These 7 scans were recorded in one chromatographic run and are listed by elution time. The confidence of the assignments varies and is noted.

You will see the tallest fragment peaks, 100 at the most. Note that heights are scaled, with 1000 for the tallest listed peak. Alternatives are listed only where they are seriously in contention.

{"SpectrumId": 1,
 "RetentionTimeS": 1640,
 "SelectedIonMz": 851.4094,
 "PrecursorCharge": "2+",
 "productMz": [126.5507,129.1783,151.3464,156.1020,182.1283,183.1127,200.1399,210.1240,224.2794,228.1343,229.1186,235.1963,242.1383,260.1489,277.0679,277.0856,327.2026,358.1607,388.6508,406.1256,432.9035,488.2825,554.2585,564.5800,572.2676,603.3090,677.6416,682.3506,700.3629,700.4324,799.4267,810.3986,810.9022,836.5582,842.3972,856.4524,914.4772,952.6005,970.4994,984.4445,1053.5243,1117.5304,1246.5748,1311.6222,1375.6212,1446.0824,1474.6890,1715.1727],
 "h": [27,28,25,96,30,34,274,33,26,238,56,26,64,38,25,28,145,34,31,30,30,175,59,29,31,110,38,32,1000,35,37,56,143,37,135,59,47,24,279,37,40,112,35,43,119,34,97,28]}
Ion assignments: y7 at 700.3629, y11 at 970.4994, a2 at 200.1399, b2 at 228.1343, y5 at 488.2825, b3 at 327.2026, parent-18^2+ at 842.3972, y14 at 1375.6212, y12 at 1117.5304, y6 at 603.3090, y15 at 1474.6890, int PN[Deamidated]GGQV at 554.2585, y9 at 856.4524, int VE at 229.1186, y14-64 at 1311.6222, y8 at 799.4267, b10-18 at 984.4445, y13 at 1246.5748, int VEE at 358.1607, b2-18 at 210.1240, int EEM[Oxidation] at 406.1256, int EM[Oxidation] at 277.0856
Rank 1: QVVEEM[Oxidation]GGGVPN[Deamidated]GGQVK
Match probability: 99%
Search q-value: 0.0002 | Stretches of unproven order: Q1-V2, G13-K17

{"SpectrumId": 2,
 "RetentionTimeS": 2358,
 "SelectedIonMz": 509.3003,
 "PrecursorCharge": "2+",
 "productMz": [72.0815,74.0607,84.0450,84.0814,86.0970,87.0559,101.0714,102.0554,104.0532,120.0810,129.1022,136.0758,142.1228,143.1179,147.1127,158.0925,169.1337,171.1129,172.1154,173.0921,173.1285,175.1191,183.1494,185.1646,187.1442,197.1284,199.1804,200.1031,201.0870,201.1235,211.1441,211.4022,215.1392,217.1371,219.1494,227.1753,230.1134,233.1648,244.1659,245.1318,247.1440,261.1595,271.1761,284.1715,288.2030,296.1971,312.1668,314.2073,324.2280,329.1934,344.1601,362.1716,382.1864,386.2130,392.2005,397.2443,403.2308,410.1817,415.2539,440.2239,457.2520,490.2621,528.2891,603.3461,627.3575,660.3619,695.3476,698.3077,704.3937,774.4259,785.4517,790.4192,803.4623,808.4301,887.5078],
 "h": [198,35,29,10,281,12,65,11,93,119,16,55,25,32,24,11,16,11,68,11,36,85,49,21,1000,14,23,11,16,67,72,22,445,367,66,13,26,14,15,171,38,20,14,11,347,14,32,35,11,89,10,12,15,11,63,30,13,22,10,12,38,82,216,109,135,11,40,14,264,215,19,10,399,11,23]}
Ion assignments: a2 at 187.1442, b2 at 215.1392, y7 at 803.4623, y2 at 288.2030, immonium L/I at 86.0970, y6 at 704.3937, immonium V at 72.0815, y5 at 603.3461, y1 at 175.1191, y4 at 490.2621, int VT at 201.1235, int VT-28 at 173.1285, a1 at 74.0607, b3 at 314.2073, b4-18 at 397.2443, y7-18 at 785.4517, b3-18 at 296.1971, b2-18 at 197.1284, y2-17 at 271.1761, y3 at 403.2308, y1-17 at 158.0925, b4 at 415.2539
Rank 1: TIVTISDIR
Match probability: 99%
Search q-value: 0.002 | Stretches of unproven order: T1-I2

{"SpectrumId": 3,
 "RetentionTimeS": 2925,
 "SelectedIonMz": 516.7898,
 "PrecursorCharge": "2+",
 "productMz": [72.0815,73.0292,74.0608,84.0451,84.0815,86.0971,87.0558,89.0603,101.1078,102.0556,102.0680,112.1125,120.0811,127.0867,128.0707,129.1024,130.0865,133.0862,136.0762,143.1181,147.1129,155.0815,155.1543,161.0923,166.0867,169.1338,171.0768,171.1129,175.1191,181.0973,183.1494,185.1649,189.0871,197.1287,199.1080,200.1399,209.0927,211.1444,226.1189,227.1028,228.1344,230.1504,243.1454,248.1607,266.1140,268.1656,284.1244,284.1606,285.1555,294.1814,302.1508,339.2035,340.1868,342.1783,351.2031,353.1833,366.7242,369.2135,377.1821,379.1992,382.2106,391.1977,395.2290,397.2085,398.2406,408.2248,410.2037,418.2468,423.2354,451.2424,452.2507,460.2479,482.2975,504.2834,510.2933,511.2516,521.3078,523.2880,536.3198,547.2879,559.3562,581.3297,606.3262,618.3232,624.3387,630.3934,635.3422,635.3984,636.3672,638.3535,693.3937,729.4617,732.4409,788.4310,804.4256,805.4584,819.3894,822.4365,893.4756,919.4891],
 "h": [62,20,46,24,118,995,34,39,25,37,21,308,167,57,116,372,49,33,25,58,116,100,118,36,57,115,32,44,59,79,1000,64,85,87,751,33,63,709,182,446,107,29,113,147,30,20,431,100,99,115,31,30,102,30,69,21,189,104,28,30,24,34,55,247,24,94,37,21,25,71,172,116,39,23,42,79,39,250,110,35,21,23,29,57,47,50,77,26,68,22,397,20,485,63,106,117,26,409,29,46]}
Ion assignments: a2 at 183.1494, immonium L/I at 86.0971, b2 at 211.1444, y8 at 822.4365, y7 at 693.3937, y1-18 at 129.1024, a1 at 112.1125, y5 at 523.2880, b4 at 397.2085, y4 at 452.2507, immonium F at 120.0811, y2 at 248.1607, immonium K-17 at 84.0815, y1 at 147.1129, y8-18 at 804.4256, a4 at 369.2135, b3 at 340.1868, y6 at 636.3672, int GI-28 at 143.1181, y3 at 395.2290, y1-17 at 130.0865, immonium T at 74.0608, int GI at 171.1129, b5 at 510.2933, a5 at 482.2975, immonium E at 102.0556, b4-18 at 379.1992, y9 at 893.4756, y2-18 at 230.1504, int AGFT at 377.1821, immonium K at 101.1078, immonium E-18 at 84.0451, b6 at 581.3297, b7 at 638.3535
Rank 1: [Delta:H(2)C(2)]-LAEGIAGFTK
Match probability: 60%

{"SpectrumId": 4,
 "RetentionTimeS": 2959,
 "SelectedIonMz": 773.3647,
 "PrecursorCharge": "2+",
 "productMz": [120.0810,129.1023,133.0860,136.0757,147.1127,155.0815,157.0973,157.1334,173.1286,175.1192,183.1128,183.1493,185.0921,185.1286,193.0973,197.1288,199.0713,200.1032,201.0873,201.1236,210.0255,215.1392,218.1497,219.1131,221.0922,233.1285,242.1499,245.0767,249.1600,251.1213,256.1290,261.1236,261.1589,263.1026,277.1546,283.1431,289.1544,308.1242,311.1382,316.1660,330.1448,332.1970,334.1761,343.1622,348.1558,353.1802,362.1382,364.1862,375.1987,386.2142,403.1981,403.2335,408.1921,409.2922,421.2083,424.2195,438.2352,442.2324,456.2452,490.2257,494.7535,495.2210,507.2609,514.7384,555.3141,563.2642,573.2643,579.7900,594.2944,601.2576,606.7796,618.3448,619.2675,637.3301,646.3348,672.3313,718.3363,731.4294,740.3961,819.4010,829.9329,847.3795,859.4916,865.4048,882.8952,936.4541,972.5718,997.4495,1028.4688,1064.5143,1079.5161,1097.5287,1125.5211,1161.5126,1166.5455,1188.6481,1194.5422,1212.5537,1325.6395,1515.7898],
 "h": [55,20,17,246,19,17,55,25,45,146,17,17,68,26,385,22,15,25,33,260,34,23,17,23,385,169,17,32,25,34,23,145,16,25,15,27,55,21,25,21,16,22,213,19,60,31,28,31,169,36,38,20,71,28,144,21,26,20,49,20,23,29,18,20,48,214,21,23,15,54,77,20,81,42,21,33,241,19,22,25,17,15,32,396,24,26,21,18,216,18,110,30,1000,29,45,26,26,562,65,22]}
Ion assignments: y9 at 1125.5211, y10 at 1212.5537, y7 at 865.4048, b2 at 221.0922, a2 at 193.0973, int IS at 201.1236, immonium Y at 136.0757, y6 at 718.3363, y8 at 1028.4688, y9^2+ at 563.2642, b3 at 334.1761, y3 at 375.1987, int PY-28 at 233.1285, y1 at 175.1192, int PY at 261.1236, b4 at 421.2083, y5 at 619.2675, y10^2+ at 606.7796, int PYF at 408.1921, int SP at 185.0921, y11 at 1325.6395, int SPY at 348.1558, immonium F at 120.0810, int SP-28 at 157.0973, y5-18 at 601.2576, int IS-28 at 173.1286, b4-18 at 403.1981, int AE at 201.0873, int T[Formyl]D at 245.0767, int YIS at 364.1862, int SPYF at 495.2210, int YF-28 at 283.1431, y10-18 at 1194.5422, int YF at 311.1382, int YI-28 at 249.1600, b3-18 at 316.1660, y4 at 490.2257, y8^2+ at 514.7384, int PYFV at 507.2609, int IS-18 at 183.1128, int SPY-18 at 330.1448, int YI at 277.1546
Rank 1: GYISPYFVT[Formyl]DAER
Match probability: 90%
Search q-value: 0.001 | Stretches of unproven order: G1-Y2, A11-E12

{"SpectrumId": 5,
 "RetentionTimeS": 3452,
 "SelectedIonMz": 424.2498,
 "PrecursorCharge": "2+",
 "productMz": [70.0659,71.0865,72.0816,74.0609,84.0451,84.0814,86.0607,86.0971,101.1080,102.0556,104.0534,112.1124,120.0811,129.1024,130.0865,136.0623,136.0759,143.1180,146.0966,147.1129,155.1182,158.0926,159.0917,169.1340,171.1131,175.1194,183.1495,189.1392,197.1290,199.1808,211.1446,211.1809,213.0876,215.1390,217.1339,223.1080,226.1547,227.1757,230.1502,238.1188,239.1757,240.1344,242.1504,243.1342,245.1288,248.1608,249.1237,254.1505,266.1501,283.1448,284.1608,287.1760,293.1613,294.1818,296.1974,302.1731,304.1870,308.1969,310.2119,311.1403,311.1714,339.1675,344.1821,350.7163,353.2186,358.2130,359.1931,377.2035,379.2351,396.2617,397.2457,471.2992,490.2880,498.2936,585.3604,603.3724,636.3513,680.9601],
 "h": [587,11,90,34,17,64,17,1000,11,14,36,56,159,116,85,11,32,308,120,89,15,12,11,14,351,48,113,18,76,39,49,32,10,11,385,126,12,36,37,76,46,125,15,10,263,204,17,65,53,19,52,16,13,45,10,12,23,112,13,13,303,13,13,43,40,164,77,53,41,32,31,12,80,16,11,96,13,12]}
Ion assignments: immonium L/I at 86.0971, a2 at 217.1339, b2 at 245.1288, y2 at 248.1608, b3 at 358.2130, immonium F at 120.0811, a1 at 146.0966, y1-18 at 129.1024, y5 at 603.3724, y1 at 147.1129, y1-17 at 130.0865, y4 at 490.2880, y3-18 at 359.1931, immonium K-17 at 84.0814, y3 at 377.2035, int LI-28 at 199.1808, y2-18 at 230.1502, int LI at 227.1757, immonium T at 74.0609, immonium E-18 at 84.0451, immonium E at 102.0556, int IET at 344.1821, b4 at 471.2992, y5-18 at 585.3604, int IE-28 at 215.1390, immonium K at 101.1080, int IE at 243.1342
Rank 1: [Delta:H(2)C(2)]-FALIETK
Match probability: 85%
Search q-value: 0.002 | Stretches of unproven order: F1-A2

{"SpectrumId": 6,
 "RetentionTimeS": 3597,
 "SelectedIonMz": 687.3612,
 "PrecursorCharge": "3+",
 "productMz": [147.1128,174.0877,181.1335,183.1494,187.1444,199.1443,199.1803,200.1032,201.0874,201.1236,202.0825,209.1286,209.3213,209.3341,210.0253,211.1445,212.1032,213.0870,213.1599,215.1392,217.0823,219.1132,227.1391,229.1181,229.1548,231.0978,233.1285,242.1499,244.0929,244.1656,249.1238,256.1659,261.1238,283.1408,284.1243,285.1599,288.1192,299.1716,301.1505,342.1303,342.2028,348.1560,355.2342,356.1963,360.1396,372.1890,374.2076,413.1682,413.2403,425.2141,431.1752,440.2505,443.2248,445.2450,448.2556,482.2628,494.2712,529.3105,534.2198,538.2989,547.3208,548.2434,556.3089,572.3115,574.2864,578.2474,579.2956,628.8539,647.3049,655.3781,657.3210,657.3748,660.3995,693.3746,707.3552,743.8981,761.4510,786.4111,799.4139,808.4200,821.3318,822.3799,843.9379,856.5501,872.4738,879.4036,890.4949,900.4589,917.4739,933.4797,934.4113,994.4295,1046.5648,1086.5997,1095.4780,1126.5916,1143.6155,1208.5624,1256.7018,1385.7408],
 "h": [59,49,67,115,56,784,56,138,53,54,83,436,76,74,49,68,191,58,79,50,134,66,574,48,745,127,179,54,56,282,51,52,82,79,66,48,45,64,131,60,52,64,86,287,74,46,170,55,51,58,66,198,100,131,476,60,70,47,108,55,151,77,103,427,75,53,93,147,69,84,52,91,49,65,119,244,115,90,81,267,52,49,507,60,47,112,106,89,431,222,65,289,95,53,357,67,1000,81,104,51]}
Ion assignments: y9 at 1143.6155, a2 at 199.1443, b2 at 227.1391, y14^2+ at 843.9379, b2-18 at 209.1286, y9^2+ at 572.3115, b3-18 at 356.1963, y2 at 244.1656, y13^2+ at 808.4200, y12^2+ at 743.8981, y7 at 933.4797, b3 at 374.2076, y10^2+ at 628.8539, b4 at 445.2450, int ET at 231.0978, int LP-28 at 183.1494, y10 at 1256.7018, y8 at 1046.5648, y6 at 786.4111, y13-18^2+ at 799.4139, b5 at 574.2864, int ETE at 360.1396, int LP at 211.1445, y9-17 at 1126.5916, int FA at 219.1132, int AETE at 431.1752, y11^2+ at 693.3746, int FAE at 348.1560, int ETE-18 at 342.1303, y1 at 147.1128, int ET-18 at 213.0870, int AE at 201.0874, b6-18 at 657.3210, y11 at 1385.7408, y4 at 529.3105
Rank 1: [Delta:H(2)C(2)]-LSFAETELPLFEQREPK
Match probability: 85%
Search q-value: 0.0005 | Stretches of unproven order: L1-S2, E12-Q13, R14-E15

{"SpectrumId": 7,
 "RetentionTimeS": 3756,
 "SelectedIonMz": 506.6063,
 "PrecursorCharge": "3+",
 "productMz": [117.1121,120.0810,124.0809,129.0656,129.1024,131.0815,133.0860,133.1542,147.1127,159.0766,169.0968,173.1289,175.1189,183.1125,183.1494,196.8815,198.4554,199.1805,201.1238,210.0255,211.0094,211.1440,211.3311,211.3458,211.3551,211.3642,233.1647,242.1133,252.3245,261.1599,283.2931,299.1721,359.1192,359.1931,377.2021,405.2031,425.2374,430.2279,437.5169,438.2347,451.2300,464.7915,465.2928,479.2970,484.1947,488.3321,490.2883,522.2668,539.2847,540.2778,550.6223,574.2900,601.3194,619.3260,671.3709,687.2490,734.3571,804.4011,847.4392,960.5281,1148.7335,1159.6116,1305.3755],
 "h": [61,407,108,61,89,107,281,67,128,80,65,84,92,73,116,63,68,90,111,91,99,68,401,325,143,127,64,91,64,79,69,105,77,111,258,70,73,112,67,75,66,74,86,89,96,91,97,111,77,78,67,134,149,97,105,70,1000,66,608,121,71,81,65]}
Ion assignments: y6 at 734.3571, y7 at 847.4392, y3 at 377.2021, y5-18 at 601.3194, y1 at 147.1127, y8 at 960.5281, b5 at 430.2279, b4 at 359.1931, a2 at 131.0815, b7 at 671.3709, int VAQ at 299.1721, y4 at 490.2883, y5 at 619.3260, b3-18 at 242.1133, y1-18 at 129.1024, y10 at 1159.6116, b2 at 159.0766, b6-18 at 540.2778
Rank 1: ASTVAQIIDT[Formyl]LTEK
Match probability: 90%
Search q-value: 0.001 | Stretches of unproven order: A1-S2, T3-V4, T12-E13

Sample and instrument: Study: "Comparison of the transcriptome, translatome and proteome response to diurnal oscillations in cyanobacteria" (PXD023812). Organism(s): Synechocystis sp. PCC 6803 substr. GT-I. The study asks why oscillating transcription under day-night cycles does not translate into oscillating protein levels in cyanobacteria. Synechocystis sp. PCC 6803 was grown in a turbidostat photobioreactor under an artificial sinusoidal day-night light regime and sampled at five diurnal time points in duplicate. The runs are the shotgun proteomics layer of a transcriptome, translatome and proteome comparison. The sample: strain: PCC 6803 substrain GT-I; material: cells; medium: BG-11; setting: turbidostat photobioreactor, artificial day-night light regime, 7% CO2. Enzyme: trypsin. The instrument was Q Exactive HF, and the fragmentation method was HCD.